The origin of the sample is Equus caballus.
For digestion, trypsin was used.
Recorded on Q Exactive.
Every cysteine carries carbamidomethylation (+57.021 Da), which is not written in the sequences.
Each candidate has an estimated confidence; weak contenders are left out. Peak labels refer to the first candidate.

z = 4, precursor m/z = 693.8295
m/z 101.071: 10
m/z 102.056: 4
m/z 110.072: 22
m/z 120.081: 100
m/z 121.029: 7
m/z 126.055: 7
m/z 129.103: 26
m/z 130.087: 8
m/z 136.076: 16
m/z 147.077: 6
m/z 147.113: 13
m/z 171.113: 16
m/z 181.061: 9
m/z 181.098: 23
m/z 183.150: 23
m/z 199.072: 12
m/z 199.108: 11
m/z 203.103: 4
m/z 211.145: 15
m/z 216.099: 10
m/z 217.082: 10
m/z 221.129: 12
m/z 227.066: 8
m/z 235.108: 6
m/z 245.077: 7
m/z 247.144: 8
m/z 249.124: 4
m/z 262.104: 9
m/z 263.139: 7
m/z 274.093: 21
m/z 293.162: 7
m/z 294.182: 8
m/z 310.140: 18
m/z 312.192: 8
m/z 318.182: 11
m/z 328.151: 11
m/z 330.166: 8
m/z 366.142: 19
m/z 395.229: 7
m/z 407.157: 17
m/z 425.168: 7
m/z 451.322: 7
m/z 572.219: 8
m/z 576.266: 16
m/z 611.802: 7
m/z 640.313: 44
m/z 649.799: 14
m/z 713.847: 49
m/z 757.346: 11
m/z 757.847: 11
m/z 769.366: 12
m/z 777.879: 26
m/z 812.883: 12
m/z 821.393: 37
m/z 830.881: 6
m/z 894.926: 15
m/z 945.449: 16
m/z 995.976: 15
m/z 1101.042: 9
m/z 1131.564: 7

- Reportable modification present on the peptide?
  None.

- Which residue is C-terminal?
  Lysine, K.

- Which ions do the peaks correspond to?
  - 101.07: immonium Q
- 102.06: a1
- 120.08: immonium F
- 129.10: y1-H2O
- 130.09: y1-NH3
- 147.11: y1
- 171.11: internal PT-CO
- 181.10: internal PT-H2O
- 183.15: internal PL-CO
- 199.11: internal PT
- 203.10: internal TT
- 211.15: internal PL
- 216.10: internal SQ
- 217.08: a2
- 221.13: y6+++
- 227.07: b2-H2O
- 235.11: internal FS
- 245.08: b2
- 249.12: internal TF
- 294.18: internal PLT-H2O
- 310.14: internal PTE-H2O
- 312.19: internal PLT
- 328.15: internal PTE
- 425.17: b4-H2O
- 572.22: b5
- 611.80: y11++
- 640.31: y12++
- 713.85: y13++
- 769.37: y14-NH3++
- 777.88: y14++
- 812.88: y15-NH3++
- 821.39: y15++
- 894.93: y16++
- 945.45: y17++
- 995.98: y18++
- 1101.04: y20++

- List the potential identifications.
  EDPTEPLTTFSQFGSCGRTETAGRK (0.99)

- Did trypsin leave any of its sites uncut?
  Uncut after R18 and R24; total 2.

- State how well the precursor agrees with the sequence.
  The calculated m/z is 693.8278, so the error is +2.5 ppm.

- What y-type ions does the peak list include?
  y1, y6, y11, y12, y13, y14, y15, y16, y17, y18 and y20.